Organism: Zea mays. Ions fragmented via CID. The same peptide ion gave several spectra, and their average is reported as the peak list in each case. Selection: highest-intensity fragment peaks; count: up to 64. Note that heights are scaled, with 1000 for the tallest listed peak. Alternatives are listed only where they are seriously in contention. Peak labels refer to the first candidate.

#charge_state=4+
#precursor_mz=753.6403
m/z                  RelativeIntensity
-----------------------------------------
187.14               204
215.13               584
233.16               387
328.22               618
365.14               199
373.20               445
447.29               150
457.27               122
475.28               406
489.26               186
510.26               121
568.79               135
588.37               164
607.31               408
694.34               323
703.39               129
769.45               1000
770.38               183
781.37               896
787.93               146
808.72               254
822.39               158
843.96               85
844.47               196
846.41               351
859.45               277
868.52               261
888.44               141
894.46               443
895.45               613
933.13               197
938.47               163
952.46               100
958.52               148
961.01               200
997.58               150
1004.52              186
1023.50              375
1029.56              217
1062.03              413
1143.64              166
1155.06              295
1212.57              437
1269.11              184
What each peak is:
y3 +PEK	373.20
y4 +H	510.26
y5 +P	607.31
y6 +S	694.34
y7 +S	781.37
y8 +L	894.46
y9 +E	1023.50
y10++ +I	568.79
y15++	843.96
y17++ +SM(ox)	961.01
y19++ +DS	1062.03
y21++ +GE	1155.06
y21+++	770.38
y22++ +D	1212.57
y22+++	808.72
y23++ +L	1269.11
y24+++ +F	895.45
y25+++ +L	933.13
b2 +TL	215.13
b3 +L	328.22
b4 +F	475.28
b5 +L	588.37
b6 +D	703.39
b15++	846.41
b17++ +LA	938.47
b4-H2O	457.27
a2	187.14
a4	447.29
internal LFLD	489.26
Putative peptide: TLLFLDGEDSSM(ox)LRPLAIELSSPHPEK [99%]
PTMs: oxidation on M12
Formula: C133H215N33O44S